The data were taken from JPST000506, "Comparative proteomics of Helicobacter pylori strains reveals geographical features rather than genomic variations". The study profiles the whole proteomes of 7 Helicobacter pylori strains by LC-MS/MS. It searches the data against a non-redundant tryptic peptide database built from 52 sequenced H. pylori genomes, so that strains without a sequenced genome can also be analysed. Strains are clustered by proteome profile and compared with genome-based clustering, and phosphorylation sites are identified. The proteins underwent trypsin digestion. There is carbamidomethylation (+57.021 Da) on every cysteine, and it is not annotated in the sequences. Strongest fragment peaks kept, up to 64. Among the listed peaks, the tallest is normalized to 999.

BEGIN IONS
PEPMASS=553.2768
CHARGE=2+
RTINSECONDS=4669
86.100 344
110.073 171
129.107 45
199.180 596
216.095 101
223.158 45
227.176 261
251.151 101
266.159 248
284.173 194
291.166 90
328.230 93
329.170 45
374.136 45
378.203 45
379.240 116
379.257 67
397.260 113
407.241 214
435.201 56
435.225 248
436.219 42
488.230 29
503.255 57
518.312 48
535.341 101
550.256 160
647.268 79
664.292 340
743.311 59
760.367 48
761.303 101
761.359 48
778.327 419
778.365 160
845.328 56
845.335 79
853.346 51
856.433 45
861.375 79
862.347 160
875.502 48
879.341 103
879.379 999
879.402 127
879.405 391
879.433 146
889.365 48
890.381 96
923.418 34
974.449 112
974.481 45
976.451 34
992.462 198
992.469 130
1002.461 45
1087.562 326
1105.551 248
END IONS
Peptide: LLTNNDGSGSK
Assignment confidence: 90%
Lower-ranked matches: LLTNDNGSGSK (5%)
More than one peptide fits the precursor and some of the fragments.
PTMs: none
Chemical formula: C44H76N14O19
Intensity explained: 49%
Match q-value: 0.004
Source protein: Hop family adhesin HopQ (hopQ, A0AAE7TRM5)
Residues: 60-70
Species: Helicobacter pylori
Neutral mass: 1104.539 Da
Labelled peaks, taking the likeliest candidate: 199.18 a2, 227.18 b2, 291.17 y3, 378.20 y4, 435.23 y5, 488.23 y10-NH3++, 550.26 y6, 647.27 y7-NH3, 664.29 y7, 761.30 y8-NH3, 778.33 y8, 861.38 y9-H2O, 862.35 y9-NH3, 879.38 y9, 974.45 y10-H2O, 992.46 y10, 1105.55 precursor